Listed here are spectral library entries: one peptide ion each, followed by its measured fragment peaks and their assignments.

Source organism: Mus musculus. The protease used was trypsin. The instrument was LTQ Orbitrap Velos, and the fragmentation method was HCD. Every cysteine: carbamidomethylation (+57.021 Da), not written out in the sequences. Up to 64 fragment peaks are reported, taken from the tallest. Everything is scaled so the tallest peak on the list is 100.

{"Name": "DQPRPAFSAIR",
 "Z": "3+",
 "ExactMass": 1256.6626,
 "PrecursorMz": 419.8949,
 "mzs": [88.040,98.024,108.044,110.071,112.087,113.071,115.050,115.086,116.071,120.081,129.065,129.102,133.039,133.061,133.083,134.061,141.102,149.023,157.134,158.092,169.097,171.013,175.118,181.059,184.072,185.102,194.128,195.111,199.072,209.056,210.025,226.082,227.066,237.135,244.093,254.160,271.174,278.954,288.203,307.007,326.027,359.243,394.262,404.942,422.248,446.271,450.755,459.269,507.795,563.311,588.282,593.333,623.354,624.357,637.339,664.376,699.391,727.386,728.358,744.404,761.429,812.471,840.475,900.502],
 "intensities": [33,11,58,8,7,7,10,7,6,44,8,4,5,100,6,5,6,4,5,11,10,6,58,8,7,24,12,20,4,11,44,9,20,14,17,46,8,7,10,26,8,12,4,8,6,30,7,4,74,5,6,15,5,5,4,10,8,14,5,6,68,7,4,4],
 "assignment": ["a1","","","","R-NH3 immonium","","","","","F immonium","","","","","","","internal PA-CO","","","y1-NH3","internal PA","","y1","","","","","","","","","b2-H2O","b2-NH3","","b2","internal PR","y2-NH3","","y2","","","y3","","","internal PRPA","y4","y8-NH3 2+","y8 2+","y9 2+","y10-NH3 2+","","","","","","y6","","","","y7-NH3","y7","","","y8-NH3"]}
Estimated confidence: very strong